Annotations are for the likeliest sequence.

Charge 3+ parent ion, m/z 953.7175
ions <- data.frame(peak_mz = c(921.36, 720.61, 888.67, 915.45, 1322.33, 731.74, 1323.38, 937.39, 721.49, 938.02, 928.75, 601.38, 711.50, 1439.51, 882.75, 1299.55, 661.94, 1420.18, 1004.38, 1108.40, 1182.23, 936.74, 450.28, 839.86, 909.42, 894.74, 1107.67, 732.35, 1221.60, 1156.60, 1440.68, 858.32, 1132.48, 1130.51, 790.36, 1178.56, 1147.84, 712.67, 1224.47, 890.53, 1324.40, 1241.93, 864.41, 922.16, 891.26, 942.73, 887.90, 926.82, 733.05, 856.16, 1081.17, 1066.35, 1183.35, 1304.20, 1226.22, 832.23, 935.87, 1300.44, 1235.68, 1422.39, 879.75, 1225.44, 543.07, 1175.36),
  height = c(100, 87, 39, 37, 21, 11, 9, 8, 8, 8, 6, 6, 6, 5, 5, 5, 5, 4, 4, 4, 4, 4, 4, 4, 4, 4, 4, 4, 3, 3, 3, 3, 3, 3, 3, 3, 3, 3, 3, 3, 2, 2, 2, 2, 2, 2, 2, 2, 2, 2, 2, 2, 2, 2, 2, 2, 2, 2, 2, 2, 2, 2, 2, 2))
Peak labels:
1004.38,y8+
1132.48,y9+
1439.51,y12+
720.61,y12++
888.67,y15++
937.39,y16++
1156.60,y19++
1182.23,b9+
1420.18,b11+
864.41,b14++
1178.56,b19++
790.36,y14-H3PO4++
1322.33,b11-H3PO4+
921.36,precursor-H3PO4+++
1183.35,b9+ 13C
1323.38,b11-H3PO4+ 13C
1440.68,y12+ 13C
Best candidate: SRS(ph)HPC(cam)T(ph)PVGT(ph)PPLQNC(cam)EPIESR
How sure: 0.50
Other possibilities: S(ph)RSHPC(cam)T(ph)PVGT(ph)PPLQNC(cam)EPIESR, probability 0.40
The site of the modification is ambiguous.
Protein's organism: Mus musculus
Neutral mass: 2858.131 Da

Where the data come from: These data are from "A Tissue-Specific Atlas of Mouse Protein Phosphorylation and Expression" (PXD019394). Species sampled: Mus musculus. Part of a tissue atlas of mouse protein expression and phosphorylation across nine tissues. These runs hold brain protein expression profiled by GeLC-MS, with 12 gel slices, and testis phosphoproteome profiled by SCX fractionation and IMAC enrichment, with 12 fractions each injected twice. Sample details: run type: fraction series; material: testis; extract: phosphopeptides, SCX-IMAC enrichment; fraction: 6. Digestion enzyme: trypsin. Fragmentation was carried out by CID, with LTQ Orbitrap as the instrument. Fragment tolerance: 0.5 m/z.